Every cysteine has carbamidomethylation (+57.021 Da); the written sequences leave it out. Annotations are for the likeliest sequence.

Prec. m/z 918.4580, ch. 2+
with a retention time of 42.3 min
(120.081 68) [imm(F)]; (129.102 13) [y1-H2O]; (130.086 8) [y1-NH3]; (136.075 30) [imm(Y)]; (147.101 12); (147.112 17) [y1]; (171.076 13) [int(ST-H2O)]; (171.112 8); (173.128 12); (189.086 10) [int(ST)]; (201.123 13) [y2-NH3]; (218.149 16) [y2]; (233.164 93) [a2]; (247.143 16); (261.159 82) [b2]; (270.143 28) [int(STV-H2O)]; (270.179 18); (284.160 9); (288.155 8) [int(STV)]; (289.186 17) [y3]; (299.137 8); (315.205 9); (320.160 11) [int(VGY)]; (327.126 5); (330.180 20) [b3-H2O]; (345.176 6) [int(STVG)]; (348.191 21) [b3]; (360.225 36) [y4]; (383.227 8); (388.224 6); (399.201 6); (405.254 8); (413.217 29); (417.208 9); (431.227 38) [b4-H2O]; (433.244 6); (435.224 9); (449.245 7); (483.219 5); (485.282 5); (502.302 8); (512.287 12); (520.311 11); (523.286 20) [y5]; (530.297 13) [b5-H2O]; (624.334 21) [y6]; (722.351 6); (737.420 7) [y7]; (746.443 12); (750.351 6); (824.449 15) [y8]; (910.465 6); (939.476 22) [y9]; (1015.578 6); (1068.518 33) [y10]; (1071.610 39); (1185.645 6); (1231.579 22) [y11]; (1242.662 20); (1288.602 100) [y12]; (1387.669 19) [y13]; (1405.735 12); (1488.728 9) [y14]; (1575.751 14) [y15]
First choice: FLSTVGYEDSLTYAAAK, probability 99%
Chemical formula: C84H126N18O28 | Error: +1.4 ppm | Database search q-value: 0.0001 | Residues whose order the peaks leave open: F1-L2

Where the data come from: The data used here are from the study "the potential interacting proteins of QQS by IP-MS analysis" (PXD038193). The sample material stems from Arabidopsis thaliana. Proteins were proteolysed with trypsin. MS/MS on LTQ, fragmentation by HCD.